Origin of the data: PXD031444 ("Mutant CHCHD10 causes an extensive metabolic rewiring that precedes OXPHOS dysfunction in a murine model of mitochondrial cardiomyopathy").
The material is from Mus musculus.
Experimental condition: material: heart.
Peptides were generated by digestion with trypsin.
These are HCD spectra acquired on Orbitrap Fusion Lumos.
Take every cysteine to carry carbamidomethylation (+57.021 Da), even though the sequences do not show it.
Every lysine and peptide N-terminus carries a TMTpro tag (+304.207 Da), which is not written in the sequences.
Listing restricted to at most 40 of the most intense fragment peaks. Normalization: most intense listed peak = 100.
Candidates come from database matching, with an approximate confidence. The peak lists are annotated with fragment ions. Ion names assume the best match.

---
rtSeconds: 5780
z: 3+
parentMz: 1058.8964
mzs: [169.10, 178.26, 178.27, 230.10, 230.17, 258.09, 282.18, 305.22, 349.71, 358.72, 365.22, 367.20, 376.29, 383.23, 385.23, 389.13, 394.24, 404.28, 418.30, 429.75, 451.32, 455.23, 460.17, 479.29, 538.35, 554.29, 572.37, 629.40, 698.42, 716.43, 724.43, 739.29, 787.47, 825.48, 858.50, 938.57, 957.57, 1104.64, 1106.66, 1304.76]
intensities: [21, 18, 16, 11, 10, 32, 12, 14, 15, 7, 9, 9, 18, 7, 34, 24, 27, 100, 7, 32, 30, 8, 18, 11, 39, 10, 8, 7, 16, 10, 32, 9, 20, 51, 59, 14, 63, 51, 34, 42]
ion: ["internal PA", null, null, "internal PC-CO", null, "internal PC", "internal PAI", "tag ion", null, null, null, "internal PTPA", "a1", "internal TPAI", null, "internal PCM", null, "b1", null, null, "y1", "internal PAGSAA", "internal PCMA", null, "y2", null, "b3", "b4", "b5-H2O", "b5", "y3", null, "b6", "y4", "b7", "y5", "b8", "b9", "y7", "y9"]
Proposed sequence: VPAGSAAVFPCMASGYPTPAITWSK
P(correct): 0.99
Other contenders: none found
Precursor mass error: +4.2 ppm; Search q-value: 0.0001; Taxon: Mus musculus; Neutral mass: 3173.667 Da; Residues the ladder does not order: P2-A3, P10-Y16, P17-T18, P19-A20